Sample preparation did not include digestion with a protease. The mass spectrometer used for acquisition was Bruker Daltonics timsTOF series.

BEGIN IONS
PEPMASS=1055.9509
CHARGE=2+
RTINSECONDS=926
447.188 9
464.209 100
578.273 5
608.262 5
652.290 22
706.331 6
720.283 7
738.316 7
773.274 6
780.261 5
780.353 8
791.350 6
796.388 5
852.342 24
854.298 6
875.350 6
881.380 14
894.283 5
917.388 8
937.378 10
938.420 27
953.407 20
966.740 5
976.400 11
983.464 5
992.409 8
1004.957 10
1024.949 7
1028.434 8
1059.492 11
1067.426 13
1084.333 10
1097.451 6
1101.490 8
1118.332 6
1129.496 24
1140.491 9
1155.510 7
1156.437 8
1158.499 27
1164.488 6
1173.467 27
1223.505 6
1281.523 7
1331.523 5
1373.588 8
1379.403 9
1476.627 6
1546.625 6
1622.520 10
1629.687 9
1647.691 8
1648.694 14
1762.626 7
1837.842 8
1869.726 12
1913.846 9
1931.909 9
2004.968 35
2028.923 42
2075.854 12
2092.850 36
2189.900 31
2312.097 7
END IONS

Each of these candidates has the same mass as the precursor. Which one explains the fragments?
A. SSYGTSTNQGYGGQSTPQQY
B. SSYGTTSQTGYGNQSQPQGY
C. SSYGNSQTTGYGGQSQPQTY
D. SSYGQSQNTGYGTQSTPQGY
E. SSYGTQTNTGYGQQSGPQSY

The peptide is SSYGQSQNTGYGTQSTPQGY (D).

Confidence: very high, 99%
Marked peaks: y(4) 464.209; y(9) 938.420; b(11) 1173.467; y(11) 1158.499; b(8) 852.342; y(6) 652.290; b(9) 953.407; b(16) iso1 1648.694; y(8) 881.380; y(11)-H2O 1140.491; y(4)-NH3 447.188; b(16)-H2O 1629.687; y(7) 780.353; b(10)-H2O 992.409; y(10) 1101.490; b(16) 1647.691; b(11)-NH3 1156.437; y(13) 1373.588; b(7)-H2O 720.283; b(7) 738.316; b(15) 1546.625; b(13) 1331.523